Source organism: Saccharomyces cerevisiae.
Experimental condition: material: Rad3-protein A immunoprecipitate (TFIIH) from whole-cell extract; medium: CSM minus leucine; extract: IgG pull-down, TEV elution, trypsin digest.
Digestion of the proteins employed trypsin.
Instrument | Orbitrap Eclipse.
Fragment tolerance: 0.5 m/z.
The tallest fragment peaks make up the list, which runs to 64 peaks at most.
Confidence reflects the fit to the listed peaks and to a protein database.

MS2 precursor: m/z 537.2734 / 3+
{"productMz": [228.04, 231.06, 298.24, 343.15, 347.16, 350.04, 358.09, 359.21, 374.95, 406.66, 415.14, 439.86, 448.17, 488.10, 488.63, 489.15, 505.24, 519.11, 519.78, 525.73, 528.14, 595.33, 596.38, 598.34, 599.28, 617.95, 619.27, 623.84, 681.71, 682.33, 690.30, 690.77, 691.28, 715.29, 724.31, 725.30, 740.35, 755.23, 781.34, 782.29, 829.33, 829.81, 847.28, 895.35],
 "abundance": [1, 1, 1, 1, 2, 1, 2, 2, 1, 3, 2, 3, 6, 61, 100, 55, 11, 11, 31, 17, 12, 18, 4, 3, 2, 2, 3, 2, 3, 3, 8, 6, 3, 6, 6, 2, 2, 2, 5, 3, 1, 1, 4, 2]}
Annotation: b2 231.06; b7++ 415.14; b4 488.10; y9++ 505.24; y5 595.33; y5 isotope 596.38; y12++ 690.30; b6 715.29; y6 724.31; y6 isotope 725.30; y7 781.34; y7 isotope 782.29; b7 829.33; y8 895.35
Top candidate: TEKEINNGEFTSIK
P(correct): 99%
Modified residues: none
Elemental formula: C69H112N18O26
Calculated monoisotopic mass: 1608.7995 Da
Precursor error: -0.7 ppm
Bonds covered: 7 of 13
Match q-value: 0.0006
Protein match: Aspartyl aminopeptidase 4 (APE4, P38821)
Location: 205-218